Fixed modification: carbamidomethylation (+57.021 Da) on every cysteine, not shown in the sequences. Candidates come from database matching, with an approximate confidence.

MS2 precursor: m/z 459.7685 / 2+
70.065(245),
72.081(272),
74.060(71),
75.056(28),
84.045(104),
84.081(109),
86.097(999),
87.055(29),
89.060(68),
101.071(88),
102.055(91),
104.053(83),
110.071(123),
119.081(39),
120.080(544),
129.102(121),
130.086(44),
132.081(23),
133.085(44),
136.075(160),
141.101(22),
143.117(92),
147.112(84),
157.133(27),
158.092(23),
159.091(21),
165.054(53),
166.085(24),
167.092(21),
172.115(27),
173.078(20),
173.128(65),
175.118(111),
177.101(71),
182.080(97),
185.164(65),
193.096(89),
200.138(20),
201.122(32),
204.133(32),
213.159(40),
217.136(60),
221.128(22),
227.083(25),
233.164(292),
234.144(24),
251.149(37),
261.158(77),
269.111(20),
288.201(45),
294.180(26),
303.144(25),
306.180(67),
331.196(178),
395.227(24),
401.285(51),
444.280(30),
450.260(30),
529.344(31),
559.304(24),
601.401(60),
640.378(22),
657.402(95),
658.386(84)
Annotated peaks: 147.112 y1, 234.144 y2, 331.196 y3, 444.280 y4, 559.304 y5, 261.158 b2, 129.102 y1-H2O, 130.086 y1-NH3, 233.164 a2, 70.065 Imm-P, 72.081 Imm-V, 84.081 Imm-K-NH3, 86.097 Imm-L/I, 120.080 Imm-F
Peptide candidates:
1) LFVDIPSK (fairly confident)
Modifications: none
Calculated mass: 917.5222 Da
Bonds covered: 6 of 7
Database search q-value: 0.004
Observed mass: 917.522 Da
Termini: one end was not made by the enzyme

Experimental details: The sample: material: liver. The protein sample was treated with trypsin for digestion. The fragmentation method was HCD.